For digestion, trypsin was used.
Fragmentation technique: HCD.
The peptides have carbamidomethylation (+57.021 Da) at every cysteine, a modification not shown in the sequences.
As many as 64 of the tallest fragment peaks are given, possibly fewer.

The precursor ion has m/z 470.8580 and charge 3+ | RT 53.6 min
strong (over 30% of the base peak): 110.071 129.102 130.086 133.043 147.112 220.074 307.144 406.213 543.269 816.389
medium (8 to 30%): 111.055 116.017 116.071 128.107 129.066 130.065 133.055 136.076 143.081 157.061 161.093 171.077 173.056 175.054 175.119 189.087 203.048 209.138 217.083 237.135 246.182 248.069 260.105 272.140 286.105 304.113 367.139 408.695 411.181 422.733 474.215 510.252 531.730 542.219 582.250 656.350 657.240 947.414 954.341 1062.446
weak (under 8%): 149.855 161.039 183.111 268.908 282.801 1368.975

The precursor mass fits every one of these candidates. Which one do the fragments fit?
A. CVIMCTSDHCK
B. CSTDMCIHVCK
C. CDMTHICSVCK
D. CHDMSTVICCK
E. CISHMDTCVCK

B
Matched b and y ions per candidate: 3 for A, 14 for B, 3 for C, 2 for D and 3 for E.

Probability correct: 99%
Peak assignments: y1 at 147.112, y2 at 307.144, y3 at 406.213, y4 at 543.269, y4^2+ at 272.140, y5 at 656.350, y6 at 816.389, y6^2+ at 408.695, y7 at 947.414, y7^2+ at 474.215, y8 at 1062.446, y8^2+ at 531.730, y9^2+ at 582.250, b2 at 248.069, y1-18 at 129.102, y1-17 at 130.086, a1 at 133.043, a2 at 220.074, internal ST-28 at 161.093, internal ST-18 at 171.077, internal ST at 189.087, internal HV-28 at 209.138, internal TD at 217.083, internal HV at 237.135, internal VC at 260.105, internal STD-18 at 286.105, internal STD at 304.113, internal CIH at 411.181, internal CIHV at 510.252, internal MCIH at 542.219, imm(H) at 110.071